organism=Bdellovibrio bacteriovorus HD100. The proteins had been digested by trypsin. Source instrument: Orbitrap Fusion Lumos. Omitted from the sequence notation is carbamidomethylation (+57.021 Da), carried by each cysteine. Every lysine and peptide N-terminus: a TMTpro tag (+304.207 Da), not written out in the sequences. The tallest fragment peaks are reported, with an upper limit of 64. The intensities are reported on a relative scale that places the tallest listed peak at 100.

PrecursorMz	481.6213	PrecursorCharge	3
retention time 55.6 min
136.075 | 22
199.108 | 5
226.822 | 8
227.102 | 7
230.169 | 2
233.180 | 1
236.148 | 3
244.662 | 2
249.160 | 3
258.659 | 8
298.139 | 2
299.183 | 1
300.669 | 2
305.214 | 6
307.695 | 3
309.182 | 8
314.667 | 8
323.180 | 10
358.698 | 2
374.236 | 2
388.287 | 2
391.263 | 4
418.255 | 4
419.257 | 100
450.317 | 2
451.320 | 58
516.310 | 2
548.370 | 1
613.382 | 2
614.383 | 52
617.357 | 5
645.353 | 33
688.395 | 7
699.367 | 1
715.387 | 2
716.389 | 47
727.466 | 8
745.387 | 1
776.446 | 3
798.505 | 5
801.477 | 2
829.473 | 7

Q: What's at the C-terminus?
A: The residue is lysine (K).

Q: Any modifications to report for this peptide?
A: None to report.

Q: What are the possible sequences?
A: NPEALYK
Conf.: 99%

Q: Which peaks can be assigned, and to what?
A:
Imm-Y: 136.08
int(PE-CO): 199.11
int(PE): 227.10
int(PEA): 298.14
y2-NH3²⁺: 299.18
cleaved tag: 305.21
y2²⁺: 307.70
a1: 391.26
b1: 419.26
y1: 451.32
b2: 516.31
y2: 614.38
a3: 617.36
b3: 645.35
a4: 688.40
b4-NH3: 699.37
b4: 716.39
y3: 727.47
y4: 798.51
a5: 801.48
b5: 829.47

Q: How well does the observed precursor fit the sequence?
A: The calculated value is m/z 481.6215, and the resulting error is -0.4 ppm.